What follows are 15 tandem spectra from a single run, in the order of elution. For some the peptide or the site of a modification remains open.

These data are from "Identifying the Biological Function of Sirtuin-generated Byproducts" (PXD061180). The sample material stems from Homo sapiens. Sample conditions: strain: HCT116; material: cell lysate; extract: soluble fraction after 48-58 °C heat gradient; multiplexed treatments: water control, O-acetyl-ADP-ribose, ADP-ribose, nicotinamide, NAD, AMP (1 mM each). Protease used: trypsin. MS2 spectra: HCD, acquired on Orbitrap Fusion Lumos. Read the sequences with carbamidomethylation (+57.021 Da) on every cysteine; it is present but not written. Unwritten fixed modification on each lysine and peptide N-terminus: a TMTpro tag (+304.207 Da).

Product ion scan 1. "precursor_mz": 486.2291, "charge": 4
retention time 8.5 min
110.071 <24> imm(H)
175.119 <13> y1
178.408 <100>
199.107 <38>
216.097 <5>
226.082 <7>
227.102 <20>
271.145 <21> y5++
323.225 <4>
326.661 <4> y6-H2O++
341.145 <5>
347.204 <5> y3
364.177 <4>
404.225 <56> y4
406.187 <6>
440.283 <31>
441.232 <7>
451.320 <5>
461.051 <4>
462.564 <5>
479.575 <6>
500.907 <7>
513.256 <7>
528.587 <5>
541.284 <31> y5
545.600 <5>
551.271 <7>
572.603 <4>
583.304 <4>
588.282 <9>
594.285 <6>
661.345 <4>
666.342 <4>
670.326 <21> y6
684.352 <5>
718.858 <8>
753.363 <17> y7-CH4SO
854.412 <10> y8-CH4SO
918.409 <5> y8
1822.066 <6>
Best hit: PENTDYTM[Oxidation]EHGATR
Probability: 0.90
Elemental formula: C74[13C]7H125N21[15N]2O30S; Residues the ladder does not order: P1-Y6, T7-M8, A12-T13

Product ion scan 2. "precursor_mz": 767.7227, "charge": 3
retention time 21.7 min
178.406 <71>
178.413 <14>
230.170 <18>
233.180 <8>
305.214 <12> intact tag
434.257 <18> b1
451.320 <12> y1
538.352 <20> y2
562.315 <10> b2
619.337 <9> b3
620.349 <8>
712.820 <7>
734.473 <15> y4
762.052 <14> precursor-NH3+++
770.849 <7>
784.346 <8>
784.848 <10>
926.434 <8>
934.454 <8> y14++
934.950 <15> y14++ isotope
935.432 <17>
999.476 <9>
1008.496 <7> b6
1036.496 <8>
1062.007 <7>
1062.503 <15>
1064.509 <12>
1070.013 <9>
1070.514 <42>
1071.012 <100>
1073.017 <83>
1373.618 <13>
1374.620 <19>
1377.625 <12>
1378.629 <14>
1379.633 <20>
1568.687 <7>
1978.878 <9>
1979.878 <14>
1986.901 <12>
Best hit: EQGPYETYEGSPVSK plus a sodium ion in place of a proton (+21.982 Da), site not determined
Probability: 0.90

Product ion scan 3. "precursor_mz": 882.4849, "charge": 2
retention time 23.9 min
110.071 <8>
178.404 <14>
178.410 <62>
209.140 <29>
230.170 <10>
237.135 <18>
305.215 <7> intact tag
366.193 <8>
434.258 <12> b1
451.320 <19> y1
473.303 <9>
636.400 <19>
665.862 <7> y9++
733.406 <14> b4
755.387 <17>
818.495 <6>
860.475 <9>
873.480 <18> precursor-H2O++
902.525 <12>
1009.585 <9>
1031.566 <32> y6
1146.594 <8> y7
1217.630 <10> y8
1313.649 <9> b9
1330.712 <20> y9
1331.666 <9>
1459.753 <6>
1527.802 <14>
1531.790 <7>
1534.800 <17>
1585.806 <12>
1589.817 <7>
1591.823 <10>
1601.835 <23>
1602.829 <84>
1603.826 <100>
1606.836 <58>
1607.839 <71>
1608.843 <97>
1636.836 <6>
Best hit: ELADESQTLK plus a sodium ion in place of a proton (+21.982 Da), site not determined
Probability: 0.90

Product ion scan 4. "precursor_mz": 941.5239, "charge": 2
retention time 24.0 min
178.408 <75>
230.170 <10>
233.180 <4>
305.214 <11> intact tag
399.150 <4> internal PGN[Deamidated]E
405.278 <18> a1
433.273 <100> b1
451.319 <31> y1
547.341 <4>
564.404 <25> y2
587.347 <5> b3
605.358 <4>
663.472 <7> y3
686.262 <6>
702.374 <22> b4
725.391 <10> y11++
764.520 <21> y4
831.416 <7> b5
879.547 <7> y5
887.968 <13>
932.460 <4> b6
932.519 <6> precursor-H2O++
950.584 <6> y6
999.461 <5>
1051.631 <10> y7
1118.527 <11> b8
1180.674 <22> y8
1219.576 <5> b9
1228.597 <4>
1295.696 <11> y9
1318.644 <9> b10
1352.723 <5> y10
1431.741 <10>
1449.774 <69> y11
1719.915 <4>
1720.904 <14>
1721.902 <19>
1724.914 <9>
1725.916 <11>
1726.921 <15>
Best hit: QPGN[Deamidated]ETADTVLK
Probability: 0.99
Elemental formula: C69[13C]14H138N16[15N]4O28; Residues the ladder does not order: none

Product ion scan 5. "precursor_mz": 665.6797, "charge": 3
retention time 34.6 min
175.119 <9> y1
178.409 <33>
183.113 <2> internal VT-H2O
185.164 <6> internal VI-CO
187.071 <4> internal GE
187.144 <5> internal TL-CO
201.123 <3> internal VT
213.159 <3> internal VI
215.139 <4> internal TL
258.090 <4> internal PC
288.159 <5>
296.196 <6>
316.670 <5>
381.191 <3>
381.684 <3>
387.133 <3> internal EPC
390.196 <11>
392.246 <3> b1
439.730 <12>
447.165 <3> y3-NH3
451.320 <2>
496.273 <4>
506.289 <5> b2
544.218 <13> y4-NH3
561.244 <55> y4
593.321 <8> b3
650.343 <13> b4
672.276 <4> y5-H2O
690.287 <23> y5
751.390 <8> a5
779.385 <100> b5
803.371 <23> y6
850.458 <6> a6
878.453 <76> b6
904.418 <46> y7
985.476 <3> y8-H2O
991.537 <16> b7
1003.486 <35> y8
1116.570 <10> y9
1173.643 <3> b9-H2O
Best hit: SNSGEVIVTLEPCER via the M+1 peak
Probability: 0.99
Elemental formula: C77[13C]7H141N21[15N]2O30S; Residues the ladder does not order: P12-E14

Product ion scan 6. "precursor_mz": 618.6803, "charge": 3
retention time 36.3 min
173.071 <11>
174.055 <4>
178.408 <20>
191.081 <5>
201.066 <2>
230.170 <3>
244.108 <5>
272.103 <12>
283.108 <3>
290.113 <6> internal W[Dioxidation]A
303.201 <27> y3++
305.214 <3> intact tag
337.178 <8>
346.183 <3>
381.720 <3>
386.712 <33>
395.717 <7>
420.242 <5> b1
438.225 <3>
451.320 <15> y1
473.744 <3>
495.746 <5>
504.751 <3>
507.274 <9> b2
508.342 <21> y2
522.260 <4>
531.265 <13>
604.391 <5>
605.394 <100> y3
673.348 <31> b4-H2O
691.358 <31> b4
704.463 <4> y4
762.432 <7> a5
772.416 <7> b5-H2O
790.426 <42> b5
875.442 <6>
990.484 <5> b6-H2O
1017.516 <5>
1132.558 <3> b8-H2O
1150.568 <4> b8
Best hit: DSPSVW[Dioxidation]AAVPGK
Probability: 0.90
Elemental formula: C71[13C]14H134N16[15N]4O25; Residues the ladder does not order: P3-S4, W6-A8

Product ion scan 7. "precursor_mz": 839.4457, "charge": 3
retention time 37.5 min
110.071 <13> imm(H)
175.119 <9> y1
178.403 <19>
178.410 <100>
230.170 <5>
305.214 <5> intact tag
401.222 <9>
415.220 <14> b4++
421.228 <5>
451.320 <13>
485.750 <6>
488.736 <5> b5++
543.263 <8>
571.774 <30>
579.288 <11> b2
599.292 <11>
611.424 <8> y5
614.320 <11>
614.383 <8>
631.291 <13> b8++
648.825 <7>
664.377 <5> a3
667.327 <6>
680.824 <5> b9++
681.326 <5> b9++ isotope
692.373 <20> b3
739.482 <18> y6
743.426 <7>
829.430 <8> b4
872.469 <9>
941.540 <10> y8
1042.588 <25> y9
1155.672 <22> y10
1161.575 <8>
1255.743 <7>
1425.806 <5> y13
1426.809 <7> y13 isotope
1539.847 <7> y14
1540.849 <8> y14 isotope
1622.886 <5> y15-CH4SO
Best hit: CNLHM[Oxidation]NGNVITSDQPILLR via the M+1 peak
Probability: 0.99
Elemental formula: C100[13C]7H180N30[15N]2O33S2; Residues the ladder does not order: C1-N2, G7-N8, S12-D13, P15-L18

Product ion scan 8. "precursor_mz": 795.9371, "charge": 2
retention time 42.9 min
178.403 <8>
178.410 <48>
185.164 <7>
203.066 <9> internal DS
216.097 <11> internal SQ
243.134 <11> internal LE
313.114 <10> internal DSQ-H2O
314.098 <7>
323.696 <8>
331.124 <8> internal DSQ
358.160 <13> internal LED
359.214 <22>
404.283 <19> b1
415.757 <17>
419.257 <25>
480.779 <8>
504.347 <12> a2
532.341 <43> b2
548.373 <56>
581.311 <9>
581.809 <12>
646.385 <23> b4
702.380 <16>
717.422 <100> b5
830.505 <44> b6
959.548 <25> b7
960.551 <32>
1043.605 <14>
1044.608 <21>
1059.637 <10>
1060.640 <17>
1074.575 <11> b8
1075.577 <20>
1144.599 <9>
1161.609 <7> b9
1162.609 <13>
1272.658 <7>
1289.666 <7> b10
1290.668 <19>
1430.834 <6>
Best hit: VQGGALEDSQLVA
Probability: 0.99
Elemental formula: C62[13C]7H116N16[15N]2O24; Residues the ladder does not order: L11-A13

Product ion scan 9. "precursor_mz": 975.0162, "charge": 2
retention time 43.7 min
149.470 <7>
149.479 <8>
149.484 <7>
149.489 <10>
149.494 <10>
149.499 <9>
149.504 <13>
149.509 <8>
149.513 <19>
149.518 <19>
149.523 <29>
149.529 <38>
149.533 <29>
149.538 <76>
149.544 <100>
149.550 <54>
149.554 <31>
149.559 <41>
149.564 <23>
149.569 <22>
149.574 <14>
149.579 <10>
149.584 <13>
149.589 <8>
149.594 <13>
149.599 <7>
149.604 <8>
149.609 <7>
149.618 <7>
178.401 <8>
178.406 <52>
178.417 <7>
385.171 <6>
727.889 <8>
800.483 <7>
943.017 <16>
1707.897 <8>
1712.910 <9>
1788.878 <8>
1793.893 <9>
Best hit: AHLALEEDLNSEFR via the M+1 peak
Probability: 0.60

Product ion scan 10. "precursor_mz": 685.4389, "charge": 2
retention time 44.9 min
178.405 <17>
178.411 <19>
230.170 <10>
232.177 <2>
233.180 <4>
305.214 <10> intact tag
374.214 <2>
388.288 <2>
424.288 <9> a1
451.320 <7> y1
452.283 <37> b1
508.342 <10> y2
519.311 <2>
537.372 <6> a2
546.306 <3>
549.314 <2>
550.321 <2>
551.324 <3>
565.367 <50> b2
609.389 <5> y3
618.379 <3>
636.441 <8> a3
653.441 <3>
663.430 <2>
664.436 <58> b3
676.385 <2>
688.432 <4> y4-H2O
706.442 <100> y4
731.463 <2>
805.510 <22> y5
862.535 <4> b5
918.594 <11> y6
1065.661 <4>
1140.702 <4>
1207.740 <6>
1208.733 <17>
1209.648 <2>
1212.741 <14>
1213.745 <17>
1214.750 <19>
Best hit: FIVPTGK
Probability: 0.99
Elemental formula: C53[13C]14H110N10[15N]4O15; Residues the ladder does not order: none

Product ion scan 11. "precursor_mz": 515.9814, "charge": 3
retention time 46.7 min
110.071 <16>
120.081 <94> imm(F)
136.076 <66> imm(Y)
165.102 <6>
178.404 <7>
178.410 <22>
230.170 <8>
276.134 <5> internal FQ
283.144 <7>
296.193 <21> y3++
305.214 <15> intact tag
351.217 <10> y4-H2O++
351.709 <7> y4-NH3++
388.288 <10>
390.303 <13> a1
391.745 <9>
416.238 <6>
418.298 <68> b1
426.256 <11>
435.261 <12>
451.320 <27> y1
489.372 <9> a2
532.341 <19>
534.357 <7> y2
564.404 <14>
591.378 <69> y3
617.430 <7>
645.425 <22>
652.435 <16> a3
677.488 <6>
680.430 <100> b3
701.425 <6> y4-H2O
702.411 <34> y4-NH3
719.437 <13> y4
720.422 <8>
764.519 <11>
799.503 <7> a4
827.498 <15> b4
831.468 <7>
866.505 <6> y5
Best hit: LVYFQGT[Dehydrated]K
Probability: 0.90
Elemental formula: C62[13C]14H118N12[15N]4O17; Residues the ladder does not order: V2-Y3

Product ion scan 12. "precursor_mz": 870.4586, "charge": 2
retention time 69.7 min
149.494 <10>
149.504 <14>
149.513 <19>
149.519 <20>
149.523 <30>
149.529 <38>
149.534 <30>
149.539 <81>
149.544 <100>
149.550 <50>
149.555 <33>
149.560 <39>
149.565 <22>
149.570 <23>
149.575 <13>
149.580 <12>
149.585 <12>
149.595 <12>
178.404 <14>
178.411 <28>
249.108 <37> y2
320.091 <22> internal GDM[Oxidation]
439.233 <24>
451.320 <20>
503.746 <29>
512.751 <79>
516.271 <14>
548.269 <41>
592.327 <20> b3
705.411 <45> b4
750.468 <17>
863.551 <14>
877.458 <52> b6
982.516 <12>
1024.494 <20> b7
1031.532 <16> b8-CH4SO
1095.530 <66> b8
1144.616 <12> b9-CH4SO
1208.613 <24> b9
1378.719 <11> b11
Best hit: EGTIGDM[Oxidation]AILGITE
Probability: 0.99
Elemental formula: C68[13C]7H127N15[15N]2O27S; Residues the ladder does not order: E1-T3, G5-D6, L10-G11, T13-E14

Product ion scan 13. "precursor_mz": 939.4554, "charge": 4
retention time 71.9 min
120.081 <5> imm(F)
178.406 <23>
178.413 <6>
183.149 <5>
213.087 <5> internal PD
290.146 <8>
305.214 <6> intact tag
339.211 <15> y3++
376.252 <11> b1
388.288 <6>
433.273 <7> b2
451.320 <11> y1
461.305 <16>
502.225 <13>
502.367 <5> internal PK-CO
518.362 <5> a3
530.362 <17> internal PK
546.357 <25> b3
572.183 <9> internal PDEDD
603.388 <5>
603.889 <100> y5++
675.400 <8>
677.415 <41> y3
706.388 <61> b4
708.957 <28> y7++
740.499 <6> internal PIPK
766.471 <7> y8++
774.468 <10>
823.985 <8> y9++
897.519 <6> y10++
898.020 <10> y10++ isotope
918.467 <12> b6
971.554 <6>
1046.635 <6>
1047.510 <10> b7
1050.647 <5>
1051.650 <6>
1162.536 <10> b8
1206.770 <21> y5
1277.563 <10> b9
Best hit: AGLCPDEDDM[Oxidation]EGDSFFDDPIPKPEK via the M+2 peak
Probability: 0.90
Elemental formula: C145[13C]21H253N31[15N]6O56S2; Residues the ladder does not order: P5-D6, M10-F15, P19-I20, P21-K22, P23-E24

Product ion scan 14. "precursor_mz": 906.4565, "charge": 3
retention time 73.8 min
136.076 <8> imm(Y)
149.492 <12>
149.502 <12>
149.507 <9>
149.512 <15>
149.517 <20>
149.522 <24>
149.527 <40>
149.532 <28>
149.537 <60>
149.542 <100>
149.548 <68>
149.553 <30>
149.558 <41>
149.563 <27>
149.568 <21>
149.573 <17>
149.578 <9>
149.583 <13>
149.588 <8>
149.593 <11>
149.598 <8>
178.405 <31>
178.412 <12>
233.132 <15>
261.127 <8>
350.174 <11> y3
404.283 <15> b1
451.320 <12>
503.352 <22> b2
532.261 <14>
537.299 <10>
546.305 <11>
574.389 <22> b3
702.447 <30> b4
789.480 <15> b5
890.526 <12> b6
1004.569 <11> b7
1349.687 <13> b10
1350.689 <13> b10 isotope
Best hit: VVAQSTNSEEIIEGEYNTVM[Oxidation]LA
Probability: 0.90
Elemental formula: C110[13C]7H190N26[15N]2O43S; Residues the ladder does not order: S8-E10, I11-V19, M20-A22

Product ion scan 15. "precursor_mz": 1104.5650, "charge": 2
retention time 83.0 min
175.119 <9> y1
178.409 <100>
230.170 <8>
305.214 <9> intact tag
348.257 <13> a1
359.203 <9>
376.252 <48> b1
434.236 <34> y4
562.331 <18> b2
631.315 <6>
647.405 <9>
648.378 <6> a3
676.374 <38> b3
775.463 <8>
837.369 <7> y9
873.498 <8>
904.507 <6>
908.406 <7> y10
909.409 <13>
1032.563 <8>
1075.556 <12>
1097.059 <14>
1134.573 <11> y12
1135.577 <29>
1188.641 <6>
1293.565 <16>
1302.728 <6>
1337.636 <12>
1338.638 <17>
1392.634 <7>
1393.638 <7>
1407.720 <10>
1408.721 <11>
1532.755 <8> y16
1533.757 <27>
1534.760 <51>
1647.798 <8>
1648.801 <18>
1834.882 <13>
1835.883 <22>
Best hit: AWNPVSDLLASGSGDSTAR
Probability: 0.90
Elemental formula: C88[13C]7H151N25[15N]2O33; Residues the ladder does not order: P4-D7, S11-D15, S16-A18